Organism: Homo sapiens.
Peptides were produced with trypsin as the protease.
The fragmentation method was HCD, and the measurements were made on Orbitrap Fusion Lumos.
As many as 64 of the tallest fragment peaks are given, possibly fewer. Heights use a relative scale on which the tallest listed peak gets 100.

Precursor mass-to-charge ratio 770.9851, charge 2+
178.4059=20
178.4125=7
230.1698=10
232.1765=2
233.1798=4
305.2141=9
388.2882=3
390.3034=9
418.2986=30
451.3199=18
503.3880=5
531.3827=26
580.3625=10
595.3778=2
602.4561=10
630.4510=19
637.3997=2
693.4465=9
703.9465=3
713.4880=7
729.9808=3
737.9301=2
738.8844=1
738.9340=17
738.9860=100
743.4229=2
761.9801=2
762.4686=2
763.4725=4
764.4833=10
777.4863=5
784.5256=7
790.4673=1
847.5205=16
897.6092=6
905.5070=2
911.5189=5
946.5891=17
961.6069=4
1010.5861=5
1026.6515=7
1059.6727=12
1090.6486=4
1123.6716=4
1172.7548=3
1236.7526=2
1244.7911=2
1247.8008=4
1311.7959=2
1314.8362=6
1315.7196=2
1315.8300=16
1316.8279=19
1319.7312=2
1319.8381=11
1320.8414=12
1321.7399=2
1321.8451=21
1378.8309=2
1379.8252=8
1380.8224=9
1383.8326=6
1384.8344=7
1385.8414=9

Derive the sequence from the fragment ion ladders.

The precursor ion (m/z 770.9851, charge 2+) has a neutral mass of 1539.956 Da.

y series read C-terminus first; origin at water plus a proton (19.018):
y1 451.3199: +432.3021 = K(+304.21)
y2 580.3625: +129.0426 = E
y3 693.4465: +113.0840 = L/I
y4 764.4833: +71.0368 = A
y5 911.5189: +147.0356 = M(+15.99)
y6 1010.5861: +99.0672 = V
y7 1123.6716: +113.0855 = L/I
What remains between the final y ion and the whole peptide (MH+)? 417.29 = L/I with the terminal +304.21

Reading from the N-terminal end, the b series starts at a proton (1.007):
b1 418.2986: +417.2913 = L/I with the terminal +304.21
b2 531.3827: +113.0841 = L/I
b3 630.4510: +99.0683 = V
b4 777.4863: +147.0353 = M(+15.99)
b6 961.6069: +184.1206 = a gap, perhaps A + L/I
b7 1090.6486: +129.0417 = E
The whole peptide (MH+ - H2O) lies 432.30 above the last b ion, matching K(+304.21)

The sequence assigned to this spectrum is [TMTpro]-LIVM[Oxidation]ALEK[TMTpro], and its computed mass is 1539.956 Da. The mass differences alone cannot distinguish L from I.

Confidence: high
Annotated peaks: 738.9860 is precursor-CH4SO(2+) | 418.2986 is b1 | 531.3827 is b2 | 630.4510 is b3 | 451.3199 is y1 | 946.5891 is y6-CH4SO | 847.5205 is y5-CH4SO | 1059.6727 is y7-CH4SO | 580.3625 is y2 | 602.4561 is a3 | 764.4833 is y4 | 390.3034 is a1 | 305.2141 is intact tag | 693.4465 is y3 | 1026.6515 is b7-CH4SO | 713.4880 is b4-CH4SO | 784.5256 is b5-CH4SO | 897.6092 is b6-CH4SO | 1010.5861 is y6 | 777.4863 is b4 | 503.3880 is a2 | 911.5189 is y5 | 1090.6486 is b7 | 1123.6716 is y7 | 961.6069 is b6 | 761.9801 is precursor-H2O(2+) | 762.4686 is precursor-NH3(2+)